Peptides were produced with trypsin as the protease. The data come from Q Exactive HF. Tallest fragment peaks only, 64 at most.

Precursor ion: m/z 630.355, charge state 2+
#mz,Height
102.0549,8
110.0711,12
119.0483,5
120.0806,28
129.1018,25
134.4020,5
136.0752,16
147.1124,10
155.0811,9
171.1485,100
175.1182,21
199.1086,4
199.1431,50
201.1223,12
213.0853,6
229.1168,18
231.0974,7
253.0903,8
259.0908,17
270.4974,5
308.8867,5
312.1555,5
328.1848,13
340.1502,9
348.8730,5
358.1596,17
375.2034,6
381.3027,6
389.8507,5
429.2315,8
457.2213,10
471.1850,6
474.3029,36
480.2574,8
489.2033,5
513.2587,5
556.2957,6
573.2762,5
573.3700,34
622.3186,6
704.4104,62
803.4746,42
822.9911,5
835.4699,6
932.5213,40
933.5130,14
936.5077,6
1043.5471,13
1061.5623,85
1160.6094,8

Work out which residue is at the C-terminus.
The residue is arginine (R).

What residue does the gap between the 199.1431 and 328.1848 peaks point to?
The spacing comes out at 129.0417. That corresponds to glutamate (E), residue mass 129.0426.

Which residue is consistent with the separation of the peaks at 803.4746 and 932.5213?
The observed gap, 129.0467, agrees with the residue mass of glutamate (E), 129.0426.

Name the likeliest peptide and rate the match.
{"VVEEVMVSVLR": "almost certain, 99%"}

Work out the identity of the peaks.
171.1485 a2; 1061.5623 y9; 704.4104 y6; 199.1431 b2; 803.4746 y7; 932.5213 y8; 474.3029 y4; 573.3700 y5; 175.1182 y1; 229.1168 int(VE); 358.1596 int(VEE); 259.0908 int(EE); 1043.5471 y9-H2O; 328.1848 b3; 201.1223 int(VE-CO); 340.1502 int(VEE-H2O); 102.0549 immonium E; 231.0974 int(EE-CO); 556.2957 b5; 489.2033 int(EEVM)

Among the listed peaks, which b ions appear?
b2, b3 and b5.